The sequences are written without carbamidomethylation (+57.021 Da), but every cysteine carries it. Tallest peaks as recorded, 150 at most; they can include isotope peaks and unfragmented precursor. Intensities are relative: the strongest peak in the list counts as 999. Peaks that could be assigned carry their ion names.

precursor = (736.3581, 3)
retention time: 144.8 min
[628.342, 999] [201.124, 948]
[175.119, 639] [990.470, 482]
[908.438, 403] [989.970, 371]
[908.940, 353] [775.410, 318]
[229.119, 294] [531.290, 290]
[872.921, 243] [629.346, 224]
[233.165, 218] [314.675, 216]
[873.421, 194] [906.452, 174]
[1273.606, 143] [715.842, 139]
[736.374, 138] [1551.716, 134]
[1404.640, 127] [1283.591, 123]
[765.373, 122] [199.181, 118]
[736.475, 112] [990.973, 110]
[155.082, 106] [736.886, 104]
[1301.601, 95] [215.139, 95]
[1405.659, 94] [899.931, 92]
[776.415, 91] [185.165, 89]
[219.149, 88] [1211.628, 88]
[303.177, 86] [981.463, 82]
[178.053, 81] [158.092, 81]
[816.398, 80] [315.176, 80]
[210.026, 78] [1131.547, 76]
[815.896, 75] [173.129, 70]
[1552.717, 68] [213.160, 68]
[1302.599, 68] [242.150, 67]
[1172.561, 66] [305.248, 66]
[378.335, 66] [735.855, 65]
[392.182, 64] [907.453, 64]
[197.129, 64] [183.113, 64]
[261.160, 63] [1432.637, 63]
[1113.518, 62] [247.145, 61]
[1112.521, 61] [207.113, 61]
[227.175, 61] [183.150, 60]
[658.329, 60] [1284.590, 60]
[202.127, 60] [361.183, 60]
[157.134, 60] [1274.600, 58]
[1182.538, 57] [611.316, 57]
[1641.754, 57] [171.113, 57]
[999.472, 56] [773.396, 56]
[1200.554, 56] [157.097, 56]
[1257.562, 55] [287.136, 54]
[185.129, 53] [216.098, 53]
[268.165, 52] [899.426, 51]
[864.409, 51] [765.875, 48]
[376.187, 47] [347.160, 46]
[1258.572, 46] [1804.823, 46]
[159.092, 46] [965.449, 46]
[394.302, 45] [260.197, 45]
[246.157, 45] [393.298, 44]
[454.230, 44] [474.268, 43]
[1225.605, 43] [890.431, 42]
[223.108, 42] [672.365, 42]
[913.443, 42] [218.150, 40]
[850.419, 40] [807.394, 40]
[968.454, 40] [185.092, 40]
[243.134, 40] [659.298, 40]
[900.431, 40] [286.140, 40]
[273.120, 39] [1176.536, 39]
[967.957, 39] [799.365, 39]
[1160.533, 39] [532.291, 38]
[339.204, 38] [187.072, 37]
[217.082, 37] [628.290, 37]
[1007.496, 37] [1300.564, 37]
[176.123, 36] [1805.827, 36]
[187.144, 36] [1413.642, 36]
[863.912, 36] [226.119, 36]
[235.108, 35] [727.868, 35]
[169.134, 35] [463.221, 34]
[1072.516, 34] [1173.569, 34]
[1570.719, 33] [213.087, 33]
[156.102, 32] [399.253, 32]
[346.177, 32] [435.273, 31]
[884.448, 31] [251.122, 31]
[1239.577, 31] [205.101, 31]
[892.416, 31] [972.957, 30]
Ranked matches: no peptide assigned
Measured neutral mass: 2206.052 Da

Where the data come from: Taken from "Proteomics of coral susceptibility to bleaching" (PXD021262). Conditions of this sample: organism: Montipora capitata; material: coral tissue and skeletal matrix. The peptides result from digestion with trypsin. Instrument used: Q Exactive. Fragmentation used: HCD.